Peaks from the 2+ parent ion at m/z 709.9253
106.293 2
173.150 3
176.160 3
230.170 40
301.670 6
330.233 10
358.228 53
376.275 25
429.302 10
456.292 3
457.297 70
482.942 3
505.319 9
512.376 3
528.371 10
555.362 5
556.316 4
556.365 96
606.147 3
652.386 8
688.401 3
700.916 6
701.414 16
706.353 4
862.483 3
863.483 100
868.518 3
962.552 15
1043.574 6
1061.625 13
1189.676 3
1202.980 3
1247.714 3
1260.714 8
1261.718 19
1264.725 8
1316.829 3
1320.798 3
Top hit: [TMT6plex]-QVVPNFEK[TMT6plex]
Match confidence: high, 95%
Modifications: a TMT 6/10/11-plex tag on the N-terminus and a TMT 6/10/11-plex tag on K8
Chemical formula: C60[13C]8H109N13[15N]2O17
Calculated mass: 1417.8335 Da
Precursor error: +1.8 ppm
Matched intensity: 83%
Bonds covered: 6 of 7
From protein: inorganic diphosphatase (DQK91_20870, A0A6M4XCM7)
Organism: Oceanidesulfovibrio marinus
Order taken from the database: P4-N5
Peak identities: 376.275 y1 | 505.319 y2 | 652.386 y3 | 863.483 y5 | 962.552 y6 | 1061.625 y7 | 358.228 b1 | 457.297 b2 | 556.365 b3 | 1043.574 b7 | 330.233 a1 | 429.302 a2 | 528.371 a3 | 700.916 precursor-H2O^2 | 701.414 precursor-NH3^2 | 230.170 cleaved tag

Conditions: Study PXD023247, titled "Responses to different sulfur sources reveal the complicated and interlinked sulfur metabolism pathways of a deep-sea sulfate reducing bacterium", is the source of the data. Sample origin: Oceanidesulfovibrio marinus. Conditions of this sample: run type: fraction series; strain: CS1; material: cells. The enzyme used for digestion was trypsin. Instrument used: Q Exactive Plus. Fragmentation used: HCD.